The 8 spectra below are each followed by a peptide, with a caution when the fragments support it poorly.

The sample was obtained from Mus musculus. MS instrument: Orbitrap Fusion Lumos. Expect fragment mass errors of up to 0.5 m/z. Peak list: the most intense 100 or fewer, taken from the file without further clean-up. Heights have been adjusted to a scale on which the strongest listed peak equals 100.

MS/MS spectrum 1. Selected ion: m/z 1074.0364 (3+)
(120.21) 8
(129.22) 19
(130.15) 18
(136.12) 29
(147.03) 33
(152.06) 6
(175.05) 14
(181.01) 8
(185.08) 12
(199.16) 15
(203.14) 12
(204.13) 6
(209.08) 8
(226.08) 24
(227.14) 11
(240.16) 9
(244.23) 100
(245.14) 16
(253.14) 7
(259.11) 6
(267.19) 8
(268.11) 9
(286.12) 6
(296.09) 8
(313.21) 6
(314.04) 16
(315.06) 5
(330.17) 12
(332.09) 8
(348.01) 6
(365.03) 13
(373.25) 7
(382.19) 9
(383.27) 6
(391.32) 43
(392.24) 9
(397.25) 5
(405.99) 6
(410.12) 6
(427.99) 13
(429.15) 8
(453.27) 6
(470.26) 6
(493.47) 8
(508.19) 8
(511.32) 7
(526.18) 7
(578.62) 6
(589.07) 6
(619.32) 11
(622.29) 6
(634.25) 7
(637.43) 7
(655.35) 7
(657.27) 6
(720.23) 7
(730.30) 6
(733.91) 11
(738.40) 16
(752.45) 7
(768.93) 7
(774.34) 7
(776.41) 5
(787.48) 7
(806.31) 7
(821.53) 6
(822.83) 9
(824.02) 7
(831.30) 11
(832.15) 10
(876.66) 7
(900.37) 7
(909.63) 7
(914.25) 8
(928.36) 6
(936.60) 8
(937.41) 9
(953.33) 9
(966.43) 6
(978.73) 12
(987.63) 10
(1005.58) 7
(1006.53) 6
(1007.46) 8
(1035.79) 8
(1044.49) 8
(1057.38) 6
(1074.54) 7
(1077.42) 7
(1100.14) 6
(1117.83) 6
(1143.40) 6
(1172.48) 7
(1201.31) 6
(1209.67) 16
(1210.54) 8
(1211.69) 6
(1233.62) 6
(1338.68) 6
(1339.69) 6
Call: DSENS[+79.9663]S[+79.9663]EEEFFDAHEGFS[+79.9663]DSDEVFPK, probability 75%; DS[+79.9663]ENSS[+79.9663]EEEFFDAHEGFS[+79.9663]DSDEVFPK, probability 10%; DS[+79.9663]ENS[+79.9663]SEEEFFDAHEGFS[+79.9663]DSDEVFPK, probability 10%
Annotated peaks under the best match: 147.03 = y1, 244.23 = y2, 391.32 = y3, 619.32 = y5, 821.53 = y7, 787.48 = y13 2+, 822.83 = y14 2+, 1035.79 = y25 3+, 203.14 = b2, 332.09 = b3, 129.22 = y1-H2O, 226.08 = y2-H2O, 373.25 = y3-H2O, 1005.58 = y9-H3PO4, 1209.67 = y11-H3PO4, 1338.68 = y12-H3PO4, 738.40 = y13-H3PO4 2+, 831.30 = y15-H3PO4 2+, 978.73 = y17-H3PO4 2+, 185.08 = b2-H2O, 314.04 = b3-H2O, 175.05 = a2, 120.21 = immonium F, 392.24 = y3 iso1, 1210.54 = y11-H3PO4 iso1, 1339.69 = y12-H3PO4 iso1

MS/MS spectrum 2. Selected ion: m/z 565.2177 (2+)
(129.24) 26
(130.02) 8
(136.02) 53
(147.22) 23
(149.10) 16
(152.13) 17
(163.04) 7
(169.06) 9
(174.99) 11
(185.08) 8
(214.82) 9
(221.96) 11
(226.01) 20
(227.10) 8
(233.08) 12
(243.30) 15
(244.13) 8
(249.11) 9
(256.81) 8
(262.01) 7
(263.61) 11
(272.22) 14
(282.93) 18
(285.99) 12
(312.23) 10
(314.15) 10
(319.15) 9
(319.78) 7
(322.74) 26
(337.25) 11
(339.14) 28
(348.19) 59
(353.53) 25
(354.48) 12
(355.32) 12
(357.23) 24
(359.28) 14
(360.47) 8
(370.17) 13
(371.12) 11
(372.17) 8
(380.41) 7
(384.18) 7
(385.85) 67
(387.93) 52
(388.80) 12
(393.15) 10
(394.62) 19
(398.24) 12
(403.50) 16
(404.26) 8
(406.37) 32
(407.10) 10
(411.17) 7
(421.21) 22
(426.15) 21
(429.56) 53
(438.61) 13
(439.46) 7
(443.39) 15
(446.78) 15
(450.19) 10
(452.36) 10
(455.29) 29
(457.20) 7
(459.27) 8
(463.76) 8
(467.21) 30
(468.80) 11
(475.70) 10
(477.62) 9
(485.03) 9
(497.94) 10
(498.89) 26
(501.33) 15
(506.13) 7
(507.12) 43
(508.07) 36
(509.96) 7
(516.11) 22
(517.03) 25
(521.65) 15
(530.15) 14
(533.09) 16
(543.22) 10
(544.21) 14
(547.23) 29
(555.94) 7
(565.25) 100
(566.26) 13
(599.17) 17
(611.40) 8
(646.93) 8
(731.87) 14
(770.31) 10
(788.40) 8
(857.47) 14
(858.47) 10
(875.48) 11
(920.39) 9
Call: SS[+79.9663]SGSTHSGSR, probability 60%; S[+79.9663]SSGSTHSGSR, probability 20%; SSSGS[+79.9663]THSGSR, probability 10%; SSS[+79.9663]GSTHSGSR, probability 5%
Annotated peaks under the best match: 174.99 = y1, 262.01 = y2, 319.15 = y3, 543.22 = y5, 322.74 = y6 2+, 788.40 = y8, 875.48 = y9, 385.85 = b9-H3PO4 2+, 406.37 = y4 or b8 2+, 770.31 = b9-H3PO4 or y8-H2O, 857.47 = b10-H3PO4 or y9-H2O, 516.11 = precursor-H3PO4 2+

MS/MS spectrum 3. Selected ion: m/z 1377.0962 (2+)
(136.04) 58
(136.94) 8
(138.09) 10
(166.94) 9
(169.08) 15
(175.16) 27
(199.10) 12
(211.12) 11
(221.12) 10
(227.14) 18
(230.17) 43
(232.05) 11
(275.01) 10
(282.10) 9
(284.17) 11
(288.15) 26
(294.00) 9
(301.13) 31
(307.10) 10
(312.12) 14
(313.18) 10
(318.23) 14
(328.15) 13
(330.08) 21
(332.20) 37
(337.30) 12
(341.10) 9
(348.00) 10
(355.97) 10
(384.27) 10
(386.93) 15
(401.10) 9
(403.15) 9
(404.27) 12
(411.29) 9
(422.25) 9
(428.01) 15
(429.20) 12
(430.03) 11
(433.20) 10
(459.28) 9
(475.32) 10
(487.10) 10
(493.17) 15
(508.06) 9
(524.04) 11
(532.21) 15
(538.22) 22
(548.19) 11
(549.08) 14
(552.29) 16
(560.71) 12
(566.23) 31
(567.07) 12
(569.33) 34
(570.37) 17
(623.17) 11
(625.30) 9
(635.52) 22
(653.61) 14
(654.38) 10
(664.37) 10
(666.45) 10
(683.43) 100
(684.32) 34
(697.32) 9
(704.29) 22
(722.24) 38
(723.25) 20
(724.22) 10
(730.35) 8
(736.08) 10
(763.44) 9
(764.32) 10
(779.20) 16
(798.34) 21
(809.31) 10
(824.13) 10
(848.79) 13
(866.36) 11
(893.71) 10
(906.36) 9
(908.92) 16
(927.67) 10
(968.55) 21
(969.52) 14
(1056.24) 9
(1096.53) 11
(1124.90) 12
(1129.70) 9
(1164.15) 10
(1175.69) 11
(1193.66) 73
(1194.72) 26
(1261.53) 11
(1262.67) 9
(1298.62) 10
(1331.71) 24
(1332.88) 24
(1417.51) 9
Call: no reliable match

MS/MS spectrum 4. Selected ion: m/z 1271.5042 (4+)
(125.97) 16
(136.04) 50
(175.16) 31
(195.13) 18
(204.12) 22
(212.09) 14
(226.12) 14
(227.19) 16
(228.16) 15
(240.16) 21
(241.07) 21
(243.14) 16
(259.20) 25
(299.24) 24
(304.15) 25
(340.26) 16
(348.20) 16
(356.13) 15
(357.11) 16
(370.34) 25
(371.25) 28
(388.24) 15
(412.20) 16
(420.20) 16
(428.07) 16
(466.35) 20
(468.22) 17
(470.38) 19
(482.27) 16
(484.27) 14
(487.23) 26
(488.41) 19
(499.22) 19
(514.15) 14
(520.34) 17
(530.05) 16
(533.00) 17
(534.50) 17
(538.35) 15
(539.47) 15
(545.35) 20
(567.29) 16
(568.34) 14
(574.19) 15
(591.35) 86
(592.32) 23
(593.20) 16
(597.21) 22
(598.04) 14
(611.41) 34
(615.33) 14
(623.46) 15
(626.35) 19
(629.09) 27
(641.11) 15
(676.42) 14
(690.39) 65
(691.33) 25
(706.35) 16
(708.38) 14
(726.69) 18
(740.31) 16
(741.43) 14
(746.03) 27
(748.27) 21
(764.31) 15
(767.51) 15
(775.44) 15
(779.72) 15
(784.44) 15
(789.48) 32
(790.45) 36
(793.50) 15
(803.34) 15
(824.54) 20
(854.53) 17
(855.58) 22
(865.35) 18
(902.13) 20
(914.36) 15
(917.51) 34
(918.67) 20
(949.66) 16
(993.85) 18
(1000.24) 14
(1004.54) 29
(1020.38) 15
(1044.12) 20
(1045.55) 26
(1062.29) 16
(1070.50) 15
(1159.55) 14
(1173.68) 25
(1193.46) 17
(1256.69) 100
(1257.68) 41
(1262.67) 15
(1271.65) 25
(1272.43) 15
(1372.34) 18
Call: unassigned

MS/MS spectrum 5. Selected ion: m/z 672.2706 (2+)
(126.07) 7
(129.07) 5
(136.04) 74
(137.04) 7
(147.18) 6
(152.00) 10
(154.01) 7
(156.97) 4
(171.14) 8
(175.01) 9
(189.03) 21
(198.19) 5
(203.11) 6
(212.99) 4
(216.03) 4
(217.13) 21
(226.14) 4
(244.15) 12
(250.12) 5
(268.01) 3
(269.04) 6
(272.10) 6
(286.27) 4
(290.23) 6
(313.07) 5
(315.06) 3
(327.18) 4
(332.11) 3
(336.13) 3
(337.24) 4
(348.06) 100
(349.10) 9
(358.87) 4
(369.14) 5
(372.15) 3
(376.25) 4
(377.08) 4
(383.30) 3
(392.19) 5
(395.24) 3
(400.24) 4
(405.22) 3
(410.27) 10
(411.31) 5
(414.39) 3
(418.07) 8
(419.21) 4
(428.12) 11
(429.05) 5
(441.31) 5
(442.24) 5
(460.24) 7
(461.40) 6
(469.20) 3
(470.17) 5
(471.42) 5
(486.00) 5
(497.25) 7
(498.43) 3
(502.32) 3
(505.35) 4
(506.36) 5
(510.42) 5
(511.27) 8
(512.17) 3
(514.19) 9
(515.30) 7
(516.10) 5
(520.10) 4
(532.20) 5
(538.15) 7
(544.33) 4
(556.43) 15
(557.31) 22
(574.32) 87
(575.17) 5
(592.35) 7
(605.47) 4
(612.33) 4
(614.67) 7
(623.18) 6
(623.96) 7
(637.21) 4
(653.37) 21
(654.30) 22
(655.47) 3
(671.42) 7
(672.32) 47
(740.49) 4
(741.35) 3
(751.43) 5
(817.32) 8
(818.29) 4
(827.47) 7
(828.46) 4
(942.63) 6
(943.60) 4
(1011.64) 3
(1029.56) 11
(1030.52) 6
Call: SESDSSPDS[+79.9663]KPK, probability 95%
Annotated peaks: 147.18 = y1, 244.15 = y2, 372.15 = y3, 654.30 = y5, 751.43 = y6, 217.13 = b2, 441.31 = y4-H3PO4, 556.43 = y5-H3PO4, 653.37 = y6-H3PO4, 740.49 = y7-H3PO4, 827.47 = y8-H3PO4, 1029.56 = y10-H3PO4, 189.03 = a2, 655.47 = y5 iso1, 828.46 = y8-H3PO4 iso1, 1030.52 = y10-H3PO4 iso1

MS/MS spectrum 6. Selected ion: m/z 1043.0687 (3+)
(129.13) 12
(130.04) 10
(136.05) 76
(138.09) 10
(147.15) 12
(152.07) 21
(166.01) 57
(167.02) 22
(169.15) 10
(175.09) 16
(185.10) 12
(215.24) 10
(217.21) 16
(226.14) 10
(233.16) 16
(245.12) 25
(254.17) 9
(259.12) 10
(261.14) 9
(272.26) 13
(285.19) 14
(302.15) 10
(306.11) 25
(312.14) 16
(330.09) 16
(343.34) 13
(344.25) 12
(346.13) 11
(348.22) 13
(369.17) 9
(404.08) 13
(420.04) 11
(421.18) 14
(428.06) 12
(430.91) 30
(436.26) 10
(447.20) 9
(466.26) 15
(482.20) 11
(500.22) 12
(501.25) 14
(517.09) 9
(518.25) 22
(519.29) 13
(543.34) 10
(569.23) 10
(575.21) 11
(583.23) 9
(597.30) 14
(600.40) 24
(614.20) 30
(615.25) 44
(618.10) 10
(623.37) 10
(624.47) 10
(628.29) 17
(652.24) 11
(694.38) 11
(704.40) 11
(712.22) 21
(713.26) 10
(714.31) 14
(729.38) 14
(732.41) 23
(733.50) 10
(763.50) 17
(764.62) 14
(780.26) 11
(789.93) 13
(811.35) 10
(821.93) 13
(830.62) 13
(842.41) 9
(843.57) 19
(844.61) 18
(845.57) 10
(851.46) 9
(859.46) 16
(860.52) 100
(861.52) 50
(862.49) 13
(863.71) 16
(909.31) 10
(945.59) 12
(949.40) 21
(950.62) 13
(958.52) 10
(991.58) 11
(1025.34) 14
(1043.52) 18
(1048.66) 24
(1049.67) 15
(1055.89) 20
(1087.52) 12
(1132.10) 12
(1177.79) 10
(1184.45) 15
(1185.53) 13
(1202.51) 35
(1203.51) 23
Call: DEVFHTDQDDPS[+79.9663]SS[+79.9663]DDEGMPYTRPVK, probability 40%; DEVFHTDQDDPS[+79.9663]S[+79.9663]SDDEGMPYTRPVK, probability 30%; DEVFHTDQDDPSS[+79.9663]S[+79.9663]DDEGMPYTRPVK, probability 25%
Annotated peaks under the best match: 147.15 = y1, 343.34 = y3, 600.40 = y5, 763.50 = y6, 860.52 = y7, 430.91 = y7 2+, 991.58 = y8, 1048.66 = y9, 1177.79 = y10, 245.12 = b2, 628.29 = b5, 729.38 = b6, 1087.52 = b9, 1202.51 = b10, 129.13 = y1-H2O, 1184.45 = b10-H2O, 136.05 = immonium Y, 861.52 = y7 iso1, 1049.67 = y9 iso1, 1203.51 = b10 iso1

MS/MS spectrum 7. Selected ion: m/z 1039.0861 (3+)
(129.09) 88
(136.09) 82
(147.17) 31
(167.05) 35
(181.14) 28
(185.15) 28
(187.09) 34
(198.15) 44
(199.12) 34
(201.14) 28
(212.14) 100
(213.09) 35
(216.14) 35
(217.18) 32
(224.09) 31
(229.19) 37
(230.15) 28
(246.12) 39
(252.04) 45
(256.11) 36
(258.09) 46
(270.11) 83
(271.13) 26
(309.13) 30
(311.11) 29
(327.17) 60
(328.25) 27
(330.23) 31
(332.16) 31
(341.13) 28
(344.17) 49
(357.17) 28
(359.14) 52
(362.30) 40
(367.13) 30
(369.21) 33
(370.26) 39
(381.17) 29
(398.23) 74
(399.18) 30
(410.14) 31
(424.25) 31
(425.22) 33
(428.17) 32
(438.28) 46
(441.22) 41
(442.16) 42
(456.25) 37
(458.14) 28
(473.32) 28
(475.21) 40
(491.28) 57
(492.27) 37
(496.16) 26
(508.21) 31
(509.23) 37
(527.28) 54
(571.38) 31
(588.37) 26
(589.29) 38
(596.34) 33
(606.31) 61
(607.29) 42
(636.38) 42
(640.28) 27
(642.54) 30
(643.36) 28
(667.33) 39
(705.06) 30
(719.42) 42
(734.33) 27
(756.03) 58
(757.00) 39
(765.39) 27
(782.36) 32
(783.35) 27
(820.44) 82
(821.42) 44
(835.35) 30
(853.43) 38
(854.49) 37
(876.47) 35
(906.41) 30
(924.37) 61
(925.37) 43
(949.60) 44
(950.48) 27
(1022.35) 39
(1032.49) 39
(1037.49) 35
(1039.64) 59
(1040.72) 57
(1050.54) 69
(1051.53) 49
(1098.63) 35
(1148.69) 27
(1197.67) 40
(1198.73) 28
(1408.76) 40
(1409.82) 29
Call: GAES[+79.9663]AES[+79.9663]ADAAIMNNDPNFTETIDESKK, probability 99%
Annotated peaks: 147.17 = y1, 362.30 = y3, 491.28 = y4, 606.31 = y5, 719.42 = y6, 820.44 = y7, 949.60 = y8, 1050.54 = y9, 1197.67 = y10, 1408.76 = y12, 705.06 = y12 2+, 876.47 = y15 2+, 129.09 = b2, 258.09 = b3, 496.16 = b5, 1148.69 = b21 2+, 473.32 = y4-H2O, 588.37 = y5-H2O, 327.17 = b4-H3PO4, 765.39 = b8-H3PO4, 1022.35 = b11-H3PO4, 821.42 = y7 iso1, 950.48 = y8 iso1, 1051.53 = y9 iso1, 1198.73 = y10 iso1, 1409.82 = y12 iso1

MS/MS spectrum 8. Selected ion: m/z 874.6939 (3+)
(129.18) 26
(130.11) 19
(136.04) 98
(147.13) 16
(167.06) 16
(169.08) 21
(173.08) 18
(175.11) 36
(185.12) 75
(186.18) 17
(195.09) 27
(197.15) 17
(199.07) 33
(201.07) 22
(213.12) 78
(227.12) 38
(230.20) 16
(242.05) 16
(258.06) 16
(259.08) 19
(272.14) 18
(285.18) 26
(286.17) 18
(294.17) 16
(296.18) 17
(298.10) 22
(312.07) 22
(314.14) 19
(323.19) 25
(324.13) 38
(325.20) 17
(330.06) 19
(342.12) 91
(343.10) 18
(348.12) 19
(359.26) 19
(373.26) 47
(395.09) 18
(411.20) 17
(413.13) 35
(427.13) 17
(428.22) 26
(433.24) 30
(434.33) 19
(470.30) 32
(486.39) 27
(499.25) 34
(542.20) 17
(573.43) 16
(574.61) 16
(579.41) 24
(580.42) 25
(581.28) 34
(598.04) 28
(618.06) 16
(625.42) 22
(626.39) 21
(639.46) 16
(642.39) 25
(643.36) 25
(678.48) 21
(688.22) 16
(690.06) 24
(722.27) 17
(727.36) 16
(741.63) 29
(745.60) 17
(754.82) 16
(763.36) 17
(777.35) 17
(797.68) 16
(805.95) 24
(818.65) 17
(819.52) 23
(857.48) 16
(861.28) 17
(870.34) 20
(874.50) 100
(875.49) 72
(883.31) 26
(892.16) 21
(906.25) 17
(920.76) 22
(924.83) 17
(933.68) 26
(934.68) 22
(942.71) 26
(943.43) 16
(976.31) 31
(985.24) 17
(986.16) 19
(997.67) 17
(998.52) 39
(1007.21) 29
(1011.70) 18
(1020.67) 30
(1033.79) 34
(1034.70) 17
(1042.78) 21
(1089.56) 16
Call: no peptide assigned